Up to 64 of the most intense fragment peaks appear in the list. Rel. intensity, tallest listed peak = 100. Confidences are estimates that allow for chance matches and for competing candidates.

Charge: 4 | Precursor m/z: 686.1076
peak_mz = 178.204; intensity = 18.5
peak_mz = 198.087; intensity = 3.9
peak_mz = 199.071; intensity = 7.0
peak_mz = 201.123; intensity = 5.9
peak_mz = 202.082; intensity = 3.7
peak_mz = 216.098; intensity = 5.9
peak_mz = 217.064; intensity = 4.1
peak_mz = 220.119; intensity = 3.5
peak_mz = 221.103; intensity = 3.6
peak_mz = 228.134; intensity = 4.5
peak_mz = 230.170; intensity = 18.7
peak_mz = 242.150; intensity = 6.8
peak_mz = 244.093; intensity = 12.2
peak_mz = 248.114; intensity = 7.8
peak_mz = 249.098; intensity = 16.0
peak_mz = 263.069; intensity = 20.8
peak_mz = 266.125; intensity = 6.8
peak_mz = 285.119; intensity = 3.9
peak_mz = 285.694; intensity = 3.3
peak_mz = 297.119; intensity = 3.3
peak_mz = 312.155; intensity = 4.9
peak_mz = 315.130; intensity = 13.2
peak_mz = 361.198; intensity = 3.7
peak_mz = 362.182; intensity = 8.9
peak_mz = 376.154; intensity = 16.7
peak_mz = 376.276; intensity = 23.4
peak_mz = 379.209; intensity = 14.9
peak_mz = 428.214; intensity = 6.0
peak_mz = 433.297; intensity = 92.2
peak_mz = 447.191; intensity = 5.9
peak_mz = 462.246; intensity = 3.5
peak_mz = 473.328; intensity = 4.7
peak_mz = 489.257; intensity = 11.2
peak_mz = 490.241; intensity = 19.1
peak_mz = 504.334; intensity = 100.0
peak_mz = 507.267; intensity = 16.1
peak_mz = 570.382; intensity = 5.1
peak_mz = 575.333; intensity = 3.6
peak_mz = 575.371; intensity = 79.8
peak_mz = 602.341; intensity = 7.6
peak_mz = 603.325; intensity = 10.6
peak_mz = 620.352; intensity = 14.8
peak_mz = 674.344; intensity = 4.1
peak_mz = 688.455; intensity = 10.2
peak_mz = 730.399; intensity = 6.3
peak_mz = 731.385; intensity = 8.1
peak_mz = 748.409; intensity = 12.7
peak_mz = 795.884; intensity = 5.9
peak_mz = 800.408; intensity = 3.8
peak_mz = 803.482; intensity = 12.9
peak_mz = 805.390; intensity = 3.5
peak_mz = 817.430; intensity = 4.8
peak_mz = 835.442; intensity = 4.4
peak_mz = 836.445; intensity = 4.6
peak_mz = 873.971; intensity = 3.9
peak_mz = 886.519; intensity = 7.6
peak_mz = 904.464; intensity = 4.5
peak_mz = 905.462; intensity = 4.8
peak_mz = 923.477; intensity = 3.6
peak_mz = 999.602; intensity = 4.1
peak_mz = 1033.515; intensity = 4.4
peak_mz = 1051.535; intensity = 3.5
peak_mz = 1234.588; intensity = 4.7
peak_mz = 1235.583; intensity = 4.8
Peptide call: QHLQIQSSQSNLNEAIM(ox)DLAAGK(tmt)
Certainty: 99%
Not ruled out: none in contention
Mass error: -0.1 ppm
Source protein: Glycine N-acyltransferase-like protein (Gm4952, Q5FW57)
Residues: 99-121
Organism: Mus musculus
Measured neutral mass: 2740.401 Da
Identified fragments: [(198.087, "QS-H2O internal"), (202.082, "SN internal"), (216.098, "QS internal"), (228.134, "NL internal"), (230.170, "whole tag"), (242.150, "LQ internal"), (244.093, "NE internal"), (248.114, "b(2)-H2O"), (249.098, "b(2)-NH3"), (263.069, "M(ox)D internal"), (266.125, "b(2)"), (297.119, "NEA-H2O internal"), (315.130, "NEA internal"), (361.198, "b(3)-H2O"), (362.182, "b(3)-NH3"), (376.154, "IM(ox)D internal"), (376.276, "y(1)"), (379.209, "b(3)"), (428.214, "LNEA internal"), (433.297, "y(2)"), (447.191, "AIM(ox)D internal"), (489.257, "b(4)-H2O"), (490.241, "b(4)-NH3"), (504.334, "y(3)"), (507.267, "b(4)"), (575.371, "y(4)"), (602.341, "b(5)-H2O"), (603.325, "b(5)-NH3"), (620.352, "b(5)"), (688.455, "y(5)"), (730.399, "b(6)-H2O"), (731.385, "b(6)-NH3"), (748.409, "b(6)"), (795.884, "b(14)-NH3++"), (803.482, "y(6)"), (817.430, "b(7)-H2O"), (835.442, "b(7)"), (836.445, "b(7) 13C"), (886.519, "y(7)-CH4SO"), (904.464, "b(8)-H2O"), (905.462, "b(8)-H2O 13C"), (999.602, "y(8)-CH4SO"), (1033.515, "b(9)-NH3"), (1234.588, "b(11)-NH3"), (1235.583, "b(11)-NH3 13C")]

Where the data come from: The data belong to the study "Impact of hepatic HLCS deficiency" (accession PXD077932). The sample analysed here came from Mus musculus. Sample conditions: run type: fraction series; material: liver; genotype: Hlcs floxed; time: 24 h fasted; tmt mix: eGFP-injected control and iCre-injected Hlcs liver knockout; fraction: 14. Peptides were produced with trypsin as the protease. Precursors were fragmented using HCD; instrument: Orbitrap Fusion Lumos.